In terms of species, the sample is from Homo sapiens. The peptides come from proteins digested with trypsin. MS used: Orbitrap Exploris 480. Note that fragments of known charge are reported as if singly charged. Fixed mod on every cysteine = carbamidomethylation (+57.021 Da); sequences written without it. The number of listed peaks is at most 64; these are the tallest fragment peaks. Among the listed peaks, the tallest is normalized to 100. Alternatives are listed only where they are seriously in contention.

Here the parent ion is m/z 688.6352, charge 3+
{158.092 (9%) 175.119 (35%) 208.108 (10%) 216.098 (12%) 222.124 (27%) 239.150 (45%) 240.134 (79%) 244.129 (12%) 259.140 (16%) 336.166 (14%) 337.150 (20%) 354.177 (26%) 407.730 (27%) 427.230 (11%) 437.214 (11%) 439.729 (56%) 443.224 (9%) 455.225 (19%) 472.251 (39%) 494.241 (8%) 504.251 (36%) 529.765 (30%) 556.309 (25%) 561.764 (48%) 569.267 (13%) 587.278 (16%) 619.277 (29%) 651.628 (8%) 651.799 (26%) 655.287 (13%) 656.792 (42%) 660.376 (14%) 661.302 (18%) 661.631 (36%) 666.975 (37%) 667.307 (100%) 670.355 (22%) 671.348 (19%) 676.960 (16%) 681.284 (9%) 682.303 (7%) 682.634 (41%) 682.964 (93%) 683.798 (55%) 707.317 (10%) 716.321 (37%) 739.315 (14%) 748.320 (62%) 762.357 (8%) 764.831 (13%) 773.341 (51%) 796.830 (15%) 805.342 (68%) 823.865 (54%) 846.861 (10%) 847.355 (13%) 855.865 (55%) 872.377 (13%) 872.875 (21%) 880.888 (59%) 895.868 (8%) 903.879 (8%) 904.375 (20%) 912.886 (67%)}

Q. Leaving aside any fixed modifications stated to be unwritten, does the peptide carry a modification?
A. Yes, list cyclisation to pyroglutamate on the N-terminus and oxidation on M15.

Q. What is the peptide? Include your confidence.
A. (pyro)-QKNTNEEDDEVREAM(ox)TR, confident

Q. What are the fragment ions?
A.
ion	m/z
y1	175.119
y4	494.241
y7(2+)	439.729
y8(2+)	504.251
y9(2+)	561.764
y10(2+)	619.277
y11(2+)	683.798
y12(2+)	748.320
y13(2+)	805.342
y14(2+)	855.865
y15(2+)	912.886
y16(3+)	651.628
b2	240.134
b3	354.177
b4	455.225
b5	569.267
y1-NH3	158.092
y2-NH3	259.140
y6-NH3	762.357
y7-CH4SO(2+)	407.730
y8-CH4SO(2+)	472.251
y9-CH4SO(2+)	529.765
y10-CH4SO(2+)	587.278
y11-CH4SO(2+)	651.799
y12-CH4SO(2+)	716.321
y12-H2O(2+)	739.315
y13-CH4SO(2+)	773.341
y13-NH3(2+)	796.830
y14-CH4SO(2+)	823.865
y14-H2O(2+)	846.861
y14-NH3(2+)	847.355
y15-CH4SO(2+)	880.888
y15-H2O(2+)	903.879
y15-NH3(2+)	904.375
b2-H2O	222.124
b3-H2O	336.166
b3-NH3	337.150
b4-H2O	437.214
b6-NH3	681.284
a4	427.230
p-CH4SO(3+)	667.307
p-H2O(3+)	682.634
p-NH3(3+)	682.964
NT internal	216.098